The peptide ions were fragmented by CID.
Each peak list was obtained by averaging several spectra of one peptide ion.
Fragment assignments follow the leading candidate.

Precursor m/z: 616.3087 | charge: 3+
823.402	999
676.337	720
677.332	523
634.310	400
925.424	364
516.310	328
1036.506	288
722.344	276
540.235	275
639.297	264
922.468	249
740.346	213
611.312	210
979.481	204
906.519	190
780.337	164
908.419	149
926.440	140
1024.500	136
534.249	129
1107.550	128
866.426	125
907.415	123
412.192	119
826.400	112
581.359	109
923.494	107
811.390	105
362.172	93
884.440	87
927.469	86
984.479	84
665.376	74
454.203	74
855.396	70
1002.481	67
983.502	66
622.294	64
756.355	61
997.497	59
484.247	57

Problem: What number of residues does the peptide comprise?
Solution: It has 19 residues.

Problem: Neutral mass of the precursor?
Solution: Using (m/z − 1.00728) × 3, the mass is 1845.904 Da.

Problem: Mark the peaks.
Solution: 516.310 y4, 676.337 y5, 823.402 y6, 922.468 y7, 979.481 y8, 1036.506 y9, 1107.550 y10, 540.235 b7, 639.297 b8, 740.346 b9, 811.390 b10, 925.424 b12, 1024.500 b13, 722.344 b9-18, 907.415 b12-18, 611.312 a8, 677.332 y5 M+1, 926.440 b12 M+1

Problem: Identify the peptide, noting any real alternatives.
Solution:
1. GPGAGAEVTAGGVFC(cam)DILR, probability 99%

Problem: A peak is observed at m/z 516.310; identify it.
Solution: That's y4 at m/z 516.310, in other words the last 4 residues (DILR), charge 1+.